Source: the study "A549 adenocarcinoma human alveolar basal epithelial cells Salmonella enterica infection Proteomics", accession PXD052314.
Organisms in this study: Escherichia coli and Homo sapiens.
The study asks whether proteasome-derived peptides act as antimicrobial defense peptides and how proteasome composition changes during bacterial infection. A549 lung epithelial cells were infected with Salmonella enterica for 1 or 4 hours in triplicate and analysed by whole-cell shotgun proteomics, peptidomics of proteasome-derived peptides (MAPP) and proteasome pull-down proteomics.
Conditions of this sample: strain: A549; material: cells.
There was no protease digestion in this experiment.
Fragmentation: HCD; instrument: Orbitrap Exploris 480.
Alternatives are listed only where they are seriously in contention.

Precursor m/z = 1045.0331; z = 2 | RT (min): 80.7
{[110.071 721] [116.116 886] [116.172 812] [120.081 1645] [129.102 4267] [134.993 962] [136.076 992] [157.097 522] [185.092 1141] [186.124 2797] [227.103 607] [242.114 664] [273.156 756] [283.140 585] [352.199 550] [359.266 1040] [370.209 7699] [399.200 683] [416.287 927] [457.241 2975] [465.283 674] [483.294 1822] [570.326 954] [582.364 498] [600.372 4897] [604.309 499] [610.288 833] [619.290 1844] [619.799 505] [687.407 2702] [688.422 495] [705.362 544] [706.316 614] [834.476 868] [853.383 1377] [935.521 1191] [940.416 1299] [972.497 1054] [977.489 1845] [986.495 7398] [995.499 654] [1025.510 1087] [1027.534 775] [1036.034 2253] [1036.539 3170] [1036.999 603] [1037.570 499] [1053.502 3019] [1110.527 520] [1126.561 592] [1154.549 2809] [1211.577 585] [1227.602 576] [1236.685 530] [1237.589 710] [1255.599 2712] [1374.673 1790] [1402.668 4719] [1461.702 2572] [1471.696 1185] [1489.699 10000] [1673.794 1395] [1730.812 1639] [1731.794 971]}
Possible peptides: {"(+42.01)-AERGYSFSLTTFSPSGKLV": "firm, 99%"}
Theoretical neutral mass: 2088.0528 Da; Error: -0.5 ppm; Bond coverage: 13 of 18; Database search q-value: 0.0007; Source protein: Proteasome subunit alpha type-2 (PSMA2, P25787); Position in protein: 2-20; Neutral mass: 2088.052 Da
Interpreted peaks:
359.27	y3+ +KLV
416.29	y4+ +G
600.37	y6+ +PS
687.41	y7+ +S
834.48	y8+ +F
935.52	y9+ +T
1236.69	y12+ +SLT
399.20	b3+ +(+42.01)-AER
619.29	b5+ +GY
706.32	b6+ +S
853.38	b7+ +F
940.42	b8+ +S
1053.50	b9+ +L
1154.55	b10+ +T
1255.60	b11+ +T
1402.67	b12+ +F
1489.70	b13+ +S
1673.79	b15+ +PS
1730.81	b16+ +G
986.50	b18++ +KL
582.36	y6-H2O+
1237.59	b11-H2O+
1471.70	b13-H2O+
977.49	b18-H2O++
1025.51	a9+
1126.56	a10+
1227.60	a11+
1374.67	a12+
1461.70	a13+
1036.03	precursor-H2O++
157.10	internal SP-CO
185.09	internal SP
186.12	internal GK
242.11	internal PSG
273.16	internal SGK
370.21	internal PSGK
483.29	internal PSGKL
120.08	immonium F
136.08	immonium Y
1036.54	precursor-H2O++ isotope